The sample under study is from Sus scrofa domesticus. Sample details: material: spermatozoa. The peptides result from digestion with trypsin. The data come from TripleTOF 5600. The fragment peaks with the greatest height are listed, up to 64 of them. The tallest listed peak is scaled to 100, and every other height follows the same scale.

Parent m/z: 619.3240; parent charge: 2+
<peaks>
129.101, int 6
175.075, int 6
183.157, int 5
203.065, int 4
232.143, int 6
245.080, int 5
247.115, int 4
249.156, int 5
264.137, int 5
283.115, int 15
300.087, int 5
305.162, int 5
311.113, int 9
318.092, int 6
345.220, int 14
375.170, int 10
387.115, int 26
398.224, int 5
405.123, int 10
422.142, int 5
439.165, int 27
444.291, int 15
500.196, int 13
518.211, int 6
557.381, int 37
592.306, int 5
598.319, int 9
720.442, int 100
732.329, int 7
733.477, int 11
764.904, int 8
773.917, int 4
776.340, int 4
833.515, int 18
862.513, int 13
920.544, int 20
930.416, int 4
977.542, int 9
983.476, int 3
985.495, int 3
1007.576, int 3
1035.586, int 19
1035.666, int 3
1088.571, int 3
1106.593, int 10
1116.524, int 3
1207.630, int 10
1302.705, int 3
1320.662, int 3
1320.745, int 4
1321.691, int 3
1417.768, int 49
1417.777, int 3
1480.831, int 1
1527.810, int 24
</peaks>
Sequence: DSDSIYLVIGR, 0.99
PTMs: none; Elemental formula: C54H88N14O19; Monoisotopic mass: 1236.6350 Da; Mass error: -1.3 ppm; Share of listed intensity explained: 50%; Backbone bonds with an ion: 8 of 10; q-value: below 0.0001; Observed mass: 1236.633 Da; Residues whose order the peaks leave open: D1-S2, G10-R11
Explained peaks: 203.065 (b2); 232.143 (y2); 300.087 (b3-H2O); 318.092 (b3); 345.220 (y3); 387.115 (b4-H2O); 405.123 (b4); 444.291 (y4); 500.196 (b5-H2O); 518.211 (b5); 557.381 (y5); 720.442 (y6); 776.340 (b7-H2O); 833.515 (y7); 920.544 (y8); 1035.586 (y9)